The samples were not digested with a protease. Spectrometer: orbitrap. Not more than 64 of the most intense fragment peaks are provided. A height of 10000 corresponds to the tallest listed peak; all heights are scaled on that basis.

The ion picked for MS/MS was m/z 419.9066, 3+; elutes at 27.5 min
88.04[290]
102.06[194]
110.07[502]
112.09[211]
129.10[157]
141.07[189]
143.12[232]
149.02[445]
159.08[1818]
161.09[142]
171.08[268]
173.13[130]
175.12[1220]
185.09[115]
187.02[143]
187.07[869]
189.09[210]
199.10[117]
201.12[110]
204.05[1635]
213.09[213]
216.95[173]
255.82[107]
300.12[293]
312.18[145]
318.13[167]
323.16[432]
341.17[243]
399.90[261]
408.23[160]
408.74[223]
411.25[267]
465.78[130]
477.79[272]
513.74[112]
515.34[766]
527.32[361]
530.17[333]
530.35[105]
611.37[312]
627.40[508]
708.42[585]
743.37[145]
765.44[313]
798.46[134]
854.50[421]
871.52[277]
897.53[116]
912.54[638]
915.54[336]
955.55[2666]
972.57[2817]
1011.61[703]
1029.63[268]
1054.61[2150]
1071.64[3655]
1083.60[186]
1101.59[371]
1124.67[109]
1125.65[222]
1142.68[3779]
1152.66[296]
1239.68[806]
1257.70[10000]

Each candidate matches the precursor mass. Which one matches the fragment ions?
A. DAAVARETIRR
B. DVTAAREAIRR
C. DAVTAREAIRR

The answer is DAVTAREAIRR, option C. A count of matched b and y ions gives 5 for A, 6 for B and 9 for C.

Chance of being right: 0.99
Assignments: a1 = 88.04, immonium E = 102.06, immonium R-NH3 = 112.09, a2 = 159.08, VT-CO internal = 173.13, y1 = 175.12, b2 = 187.07, VT internal = 201.12, y8-H2O^2 = 477.79, y4 = 515.34, y9-H2O^2 = 527.32, b7 = 743.37, y7-NH3 = 854.50, y7 = 871.52, y8-NH3 = 955.55, y8 = 972.57, y9-NH3 = 1054.61, y9 = 1071.64, b10 = 1083.60, y10-H2O = 1124.67, y10-NH3 = 1125.65, y10 = 1142.68, prec = 1257.70